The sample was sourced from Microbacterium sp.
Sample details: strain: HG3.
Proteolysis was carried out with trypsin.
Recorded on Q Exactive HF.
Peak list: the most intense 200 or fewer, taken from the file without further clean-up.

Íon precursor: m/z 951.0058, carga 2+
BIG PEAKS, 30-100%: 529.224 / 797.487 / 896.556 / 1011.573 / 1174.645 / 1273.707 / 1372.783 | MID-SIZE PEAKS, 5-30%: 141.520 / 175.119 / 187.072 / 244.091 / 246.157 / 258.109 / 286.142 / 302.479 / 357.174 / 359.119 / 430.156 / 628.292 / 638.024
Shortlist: {"GDADAVVVYDVPLLVEAR": "99%"}
Monoisotopic mass: 1899.9942 Da
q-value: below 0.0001
Observed mass: 1899.997 Da
Residues the ladder does not order: G1-A3, P12-E16
Peak annotations:
1372.783  y12
1174.645  y10
1273.707  y11
529.224  b6
797.487  y7
896.556  y8
1011.573  y9
430.156  b5
357.174  internal ADAV
359.119  b4
175.119  y1
244.091  b3
187.072  internal DA
258.109  internal ADA
628.292  b7
246.157  y2
286.142  internal DAV